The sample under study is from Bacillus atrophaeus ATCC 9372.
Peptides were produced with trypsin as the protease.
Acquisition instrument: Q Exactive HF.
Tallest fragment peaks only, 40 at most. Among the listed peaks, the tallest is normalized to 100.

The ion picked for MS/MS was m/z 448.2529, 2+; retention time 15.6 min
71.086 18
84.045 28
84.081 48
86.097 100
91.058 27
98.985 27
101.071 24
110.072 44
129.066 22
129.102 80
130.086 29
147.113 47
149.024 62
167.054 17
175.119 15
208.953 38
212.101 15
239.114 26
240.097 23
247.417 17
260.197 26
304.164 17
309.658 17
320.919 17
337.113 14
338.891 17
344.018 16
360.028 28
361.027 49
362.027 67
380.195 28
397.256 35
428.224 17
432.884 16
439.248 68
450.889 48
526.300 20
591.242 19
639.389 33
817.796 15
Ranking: {"QQIEHIK": "99%"}
PTMs: none | Chemical formula: C39H66N12O12 | Mass error: -1.2 ppm | Explained intensity: 52% | Bond coverage: 5 of 6 | Organism: Bacillus atrophaeus | Neutral mass: 894.491 Da | Residues whose order the peaks leave open: none
Fragment ions: imm(E-H2O) 84.045, imm(K-NH3) 84.081, imm(L/I) 86.097, a1 101.071, imm(H) 110.072, y1-H2O 129.102, y1-NH3 130.086, y1 147.113, b2-H2O 239.114, b2-NH3 240.097, y2 260.197, IEH internal 380.195, y3 397.256, precursor-H2O^2 439.248, y4 526.300, y5 639.389